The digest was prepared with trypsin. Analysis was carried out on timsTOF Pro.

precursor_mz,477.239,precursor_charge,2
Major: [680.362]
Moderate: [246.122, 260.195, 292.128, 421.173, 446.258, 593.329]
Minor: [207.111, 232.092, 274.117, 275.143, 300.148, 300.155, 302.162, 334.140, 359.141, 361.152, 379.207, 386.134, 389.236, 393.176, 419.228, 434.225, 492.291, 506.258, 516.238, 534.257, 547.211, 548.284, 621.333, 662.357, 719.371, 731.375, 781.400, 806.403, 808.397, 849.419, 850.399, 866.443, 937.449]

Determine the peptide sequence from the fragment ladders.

The neutral mass of the precursor (m/z 477.239, 2+) is 952.463 Da.

y ladder, read from the C-terminal end, beginning with water plus a proton (19.018):
y2 260.195: +241.177 = a gap that could be K + L/I
y3 389.236: +129.041 = E
y4 446.258: +57.022 = G
y5 593.329: +147.071 = F
y6 680.362: +87.033 = S
y7 866.443: +186.081 = W
Last y -> MH+ (whole peptide): 87.03 = S

b ions in order from the N-terminus, measured from a proton (1.007):
b2 274.117: +273.110 = a gap that could be C(+57.02) + L/I, or S + W
b3 361.152: +87.035 = S

Together the steps give SWSFGE[gap 241.177], with each open stretch written as its mass.

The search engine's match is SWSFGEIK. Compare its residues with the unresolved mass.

IK accounts for the 241.177 gap (calc. 241.179).
Whole peptide: calculated 952.465 Da, measured 952.463.

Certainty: 99%
Explained peaks:
  260.195 y2 +IK
  389.236 y3 +E
  446.258 y4 +G
  593.329 y5 +F
  680.362 y6 +S
  866.443 y7 +W
  274.117 b2 +SW
  361.152 b3 +S
  662.357 y6-H2O
  849.419 y7-NH3
  246.122 a2
  292.128 internal SFG
  300.155 internal GEI
  334.140 internal FGE
  421.173 internal SFGE